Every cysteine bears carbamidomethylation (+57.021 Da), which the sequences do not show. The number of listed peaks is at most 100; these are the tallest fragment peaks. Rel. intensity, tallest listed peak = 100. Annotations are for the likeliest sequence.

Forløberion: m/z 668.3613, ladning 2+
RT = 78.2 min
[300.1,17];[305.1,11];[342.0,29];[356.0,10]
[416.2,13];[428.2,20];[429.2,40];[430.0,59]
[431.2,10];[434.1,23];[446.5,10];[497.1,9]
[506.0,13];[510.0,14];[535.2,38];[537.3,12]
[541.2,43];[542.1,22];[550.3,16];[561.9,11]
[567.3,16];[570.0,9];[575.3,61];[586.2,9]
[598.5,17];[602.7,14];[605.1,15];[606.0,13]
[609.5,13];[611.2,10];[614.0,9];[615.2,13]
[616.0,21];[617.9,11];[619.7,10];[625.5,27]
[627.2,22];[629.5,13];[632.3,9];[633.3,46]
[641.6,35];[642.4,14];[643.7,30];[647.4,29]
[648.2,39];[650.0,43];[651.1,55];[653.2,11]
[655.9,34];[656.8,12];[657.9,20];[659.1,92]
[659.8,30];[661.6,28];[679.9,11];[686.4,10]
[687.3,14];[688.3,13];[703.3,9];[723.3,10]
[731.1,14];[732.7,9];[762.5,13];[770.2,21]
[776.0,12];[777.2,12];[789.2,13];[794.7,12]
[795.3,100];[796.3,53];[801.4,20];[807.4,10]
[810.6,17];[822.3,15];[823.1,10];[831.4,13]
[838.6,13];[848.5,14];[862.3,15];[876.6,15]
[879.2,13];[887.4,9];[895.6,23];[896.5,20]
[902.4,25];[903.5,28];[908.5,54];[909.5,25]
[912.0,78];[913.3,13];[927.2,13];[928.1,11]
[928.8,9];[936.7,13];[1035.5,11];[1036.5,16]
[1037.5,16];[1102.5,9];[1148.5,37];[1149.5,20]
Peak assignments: 305.1 = y3 +ASK, 434.1 = y4 +E, 535.2 = y5 +T, 648.2 = y6 +L, 795.3 = y7 +F, 908.5 = y8 +I, 1036.5 = y9 +Q, 1149.5 = y10 +L, 575.3 = y10²⁺, 300.1 = b3 +DAL, 428.2 = b4 +Q, 541.2 = b5 +I, 801.4 = b7 +FL, 902.4 = b8 +T, 1102.5 = b10 +EA, 416.2 = y4-H2O, 659.1 = precursor-H2O²⁺, 796.3 = y7+i, 909.5 = y8+i
First choice: DALQIFLTEASK
How sure: confident, 99%
Molecular formula: C60H98N14O20
Theoretical neutral mass: 1334.7082 Da
Explained intensity: 32%
Precursor neutral mass: 1334.708 Da
Order not fixed by the main ion series: D1-A2, S11-K12

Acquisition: Digestion was done with trypsin. Acquired with CID fragmentation. Expect fragment mass errors of up to 0.5 m/z.